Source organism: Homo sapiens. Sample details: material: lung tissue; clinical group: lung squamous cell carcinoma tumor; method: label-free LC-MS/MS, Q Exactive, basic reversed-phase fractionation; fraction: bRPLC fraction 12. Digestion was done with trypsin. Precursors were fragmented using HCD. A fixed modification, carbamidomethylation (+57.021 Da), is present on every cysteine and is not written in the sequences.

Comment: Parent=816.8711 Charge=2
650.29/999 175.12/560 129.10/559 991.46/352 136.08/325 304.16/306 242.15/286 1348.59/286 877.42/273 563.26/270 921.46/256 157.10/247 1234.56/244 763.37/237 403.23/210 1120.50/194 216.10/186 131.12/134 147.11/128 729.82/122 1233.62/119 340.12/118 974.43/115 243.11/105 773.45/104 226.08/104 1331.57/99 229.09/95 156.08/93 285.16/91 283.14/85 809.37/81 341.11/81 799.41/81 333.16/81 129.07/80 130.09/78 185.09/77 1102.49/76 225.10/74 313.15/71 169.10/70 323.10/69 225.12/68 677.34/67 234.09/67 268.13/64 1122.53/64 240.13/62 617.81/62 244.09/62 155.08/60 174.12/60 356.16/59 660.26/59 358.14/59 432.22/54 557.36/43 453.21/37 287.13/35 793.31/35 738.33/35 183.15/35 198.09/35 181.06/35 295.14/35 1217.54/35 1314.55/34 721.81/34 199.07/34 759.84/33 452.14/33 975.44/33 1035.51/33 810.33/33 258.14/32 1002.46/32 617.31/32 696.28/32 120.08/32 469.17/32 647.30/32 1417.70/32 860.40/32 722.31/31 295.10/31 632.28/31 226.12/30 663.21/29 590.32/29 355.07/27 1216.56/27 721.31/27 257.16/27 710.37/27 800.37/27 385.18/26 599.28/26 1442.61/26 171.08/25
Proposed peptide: (carb)-LQNNENNISCVER (almost certain, 99%)
Modified residues: carbamylation on the N-terminus
Calculated mass: 1631.7322 Da
Error: -2.8 ppm
Intensity explained: 57%
Backbone bonds with an ion: 11 of 12
Neutral mass: 1631.728 Da
Stretches of unproven order: none
Ions assigned:
- y5, 650.29
- y1, 175.12
- a1, 129.10
- y8, 991.46
- y2, 304.16
- y11, 1348.59
- y7, 877.42
- y4, 563.26
- b1, 157.10
- y6, 763.37
- y3, 403.23
- y9, 1120.50
- internal NE-CO, 216.10
- y12-H2O++, 729.82
- internal NNE-H2O, 340.12
- y8-NH3, 974.43
- internal QN, 243.11
- internal NE-H2O, 226.08
- y11-NH3, 1331.57
- internal NN, 229.09
- b2, 285.16
- y9-H2O, 1102.49
- b2-NH3, 268.13
- internal NE, 244.09
- internal NNE, 358.14
- y2-NH3, 287.13
- y7-NH3, 860.40
- y5-H2O, 632.28
- a2, 257.16